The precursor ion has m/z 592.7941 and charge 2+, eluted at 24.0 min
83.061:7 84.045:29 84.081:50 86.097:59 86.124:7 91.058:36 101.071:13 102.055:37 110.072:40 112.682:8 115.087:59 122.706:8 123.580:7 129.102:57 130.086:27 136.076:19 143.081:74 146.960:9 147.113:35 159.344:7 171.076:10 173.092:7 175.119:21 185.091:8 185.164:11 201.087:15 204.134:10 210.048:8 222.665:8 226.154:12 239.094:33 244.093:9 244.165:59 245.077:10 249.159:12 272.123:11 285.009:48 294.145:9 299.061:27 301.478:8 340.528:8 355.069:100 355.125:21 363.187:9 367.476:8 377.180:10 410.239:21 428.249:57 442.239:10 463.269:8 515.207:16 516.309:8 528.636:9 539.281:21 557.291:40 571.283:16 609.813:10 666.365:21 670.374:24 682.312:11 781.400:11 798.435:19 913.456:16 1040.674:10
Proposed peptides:
1. AAEDQIEPSPK (99%)
Calculated mass: 1183.5721 Da | Precursor mass error: +1.3 ppm | Cleavages seen: 8 of 10 | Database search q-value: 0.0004
What each peak is: 84.045: imm E-H2O, 84.081: imm K-NH3, 86.097: imm L/I, 101.071: imm Q, 102.055: imm E, 115.087: a2+, 129.102: y1-H2O+, 130.086: y1-NH3+, 143.081: b2+, 147.113: y1+, 226.154: y2-H2O+, 244.165: y2+, 272.123: b3+, 410.239: y4-H2O+, 428.249: y4+, 515.207: b5+, 539.281: y5-H2O+, 557.291: y5+, 670.374: y6+, 781.400: y7-NH3+, 798.435: y7+, 913.456: y8+

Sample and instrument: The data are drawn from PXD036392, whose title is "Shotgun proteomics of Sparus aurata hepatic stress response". organism=Sparus aurata. Digested with trypsin. Recorded on Q Exactive.